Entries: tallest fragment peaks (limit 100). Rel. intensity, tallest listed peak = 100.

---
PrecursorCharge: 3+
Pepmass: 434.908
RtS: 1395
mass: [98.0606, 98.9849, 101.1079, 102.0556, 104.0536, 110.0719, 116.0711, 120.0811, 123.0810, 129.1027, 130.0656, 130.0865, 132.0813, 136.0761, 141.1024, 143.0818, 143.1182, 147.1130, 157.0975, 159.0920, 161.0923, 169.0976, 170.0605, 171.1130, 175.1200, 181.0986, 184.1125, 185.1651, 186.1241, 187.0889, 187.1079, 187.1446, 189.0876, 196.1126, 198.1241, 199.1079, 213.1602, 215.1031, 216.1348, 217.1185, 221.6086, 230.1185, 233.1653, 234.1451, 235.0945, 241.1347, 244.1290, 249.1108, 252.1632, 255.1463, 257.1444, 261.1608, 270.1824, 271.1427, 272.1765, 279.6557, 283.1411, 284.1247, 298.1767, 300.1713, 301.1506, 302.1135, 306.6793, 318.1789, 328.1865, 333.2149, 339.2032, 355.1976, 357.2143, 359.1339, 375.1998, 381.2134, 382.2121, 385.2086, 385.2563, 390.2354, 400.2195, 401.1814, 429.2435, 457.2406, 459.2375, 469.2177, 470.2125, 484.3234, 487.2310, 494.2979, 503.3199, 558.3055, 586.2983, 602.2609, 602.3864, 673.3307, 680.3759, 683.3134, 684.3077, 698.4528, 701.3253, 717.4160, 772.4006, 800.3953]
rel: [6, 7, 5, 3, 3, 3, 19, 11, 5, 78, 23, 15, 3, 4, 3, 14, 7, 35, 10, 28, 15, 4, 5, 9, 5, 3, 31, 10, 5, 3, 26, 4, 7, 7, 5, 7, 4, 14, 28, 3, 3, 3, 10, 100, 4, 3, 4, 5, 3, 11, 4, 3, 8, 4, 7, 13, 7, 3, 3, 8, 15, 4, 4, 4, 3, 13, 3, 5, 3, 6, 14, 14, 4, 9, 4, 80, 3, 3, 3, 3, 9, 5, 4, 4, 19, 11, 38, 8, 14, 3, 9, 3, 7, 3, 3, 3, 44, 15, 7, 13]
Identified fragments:
147.1130,y1 +K
234.1451,y2 +S
333.2149,y3 +V
390.2354,y4 +G
503.3199,y5 +I
252.1632,y5++
602.3864,y6 +V
717.4160,y7 +D
186.1241,b2 +KG
301.1506,b3 +D
487.2310,b4 +W
586.2983,b5 +V
701.3253,b6 +D
800.3953,b7 +V
457.2406,b8++ +I
129.1027,y1-H2O
130.0865,y1-NH3
216.1348,y2-H2O
217.1185,y2-NH3
187.1079,y4-NH3++
169.0976,b2-NH3
283.1411,b3-H2O
284.1247,b3-NH3
469.2177,b4-H2O
683.3134,b6-H2O
101.1079,a1
459.2375,a4
558.3055,a5
673.3307,a6
772.4006,a7
143.1182,int(IG-CO)
157.0975,int(GV)
171.1130,int(IG)
185.1651,int(VI-CO)
213.1602,int(VI)
215.1031,int(VD)
244.1290,int(GVS)
270.1824,int(VIG)
302.1135,int(DW)
328.1865,int(DVI)
357.2143,int(IGVS)
359.1339,int(GDW)
385.2086,int(DVIG)
401.1814,int(DWV)
159.0920,imm W
Call: KGDWVDVIGVSK (near certain, 99%)
Molecular formula: C59H95N15O18
Cleavages seen: 10 of 11
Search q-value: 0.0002
Source protein: Large ribosomal subunit protein uL3 (rplC, A0A0K2G9U3)
Position in protein: 101-112
Precursor neutral mass: 1301.702 Da
Order not fixed by the main ion series: K1-G2

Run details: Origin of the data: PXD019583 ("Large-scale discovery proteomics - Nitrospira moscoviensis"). The sample was sourced from Nitrospira moscoviensis. Sample details: strain: M-1; genome: NZ_CP011801.1; material: cells; medium: NOB mineral salts medium with nitrite; setting: membrane bioreactor, steady state; extract: membrane protein fraction (DDM solubilised). Protease: trypsin. Mass spectrometer: Q Exactive.